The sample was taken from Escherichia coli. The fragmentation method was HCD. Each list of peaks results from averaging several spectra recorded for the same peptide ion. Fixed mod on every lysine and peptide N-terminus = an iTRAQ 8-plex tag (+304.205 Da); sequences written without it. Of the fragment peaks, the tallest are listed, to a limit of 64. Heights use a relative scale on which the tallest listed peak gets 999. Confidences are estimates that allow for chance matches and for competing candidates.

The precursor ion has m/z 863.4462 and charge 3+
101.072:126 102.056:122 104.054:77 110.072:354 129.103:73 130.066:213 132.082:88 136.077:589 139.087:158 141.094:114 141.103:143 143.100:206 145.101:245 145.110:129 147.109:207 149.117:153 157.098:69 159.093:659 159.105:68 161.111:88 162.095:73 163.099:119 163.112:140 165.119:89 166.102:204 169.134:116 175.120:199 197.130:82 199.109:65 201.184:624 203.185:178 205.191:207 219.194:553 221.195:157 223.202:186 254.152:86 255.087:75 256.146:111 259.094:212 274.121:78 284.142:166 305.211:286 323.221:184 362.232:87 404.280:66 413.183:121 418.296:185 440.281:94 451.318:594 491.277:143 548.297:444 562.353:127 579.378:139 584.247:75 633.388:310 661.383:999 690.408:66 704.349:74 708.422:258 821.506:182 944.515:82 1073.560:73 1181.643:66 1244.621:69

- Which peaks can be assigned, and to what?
  451.318 → y1
579.378 → y2
708.422 → y3
821.506 → y4
1181.643 → y7
362.232 → b1
491.277 → b2
548.297 → b3
661.383 → b4
944.515 → b6
1073.560 → b7
1244.621 → b9
562.353 → y2-NH3
690.408 → y3-H2O
633.388 → a4
413.183 → int. PWE
584.247 → int. PWEGN
101.072 → Imm-Q
102.056 → Imm-E
136.077 → Imm-Y
159.093 → Imm-W
305.211 → whole tag

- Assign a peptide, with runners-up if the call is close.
  GEGIPWEGNYSSWLEQK (0.99)

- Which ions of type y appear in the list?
  y1, y2, y3, y4 and y7.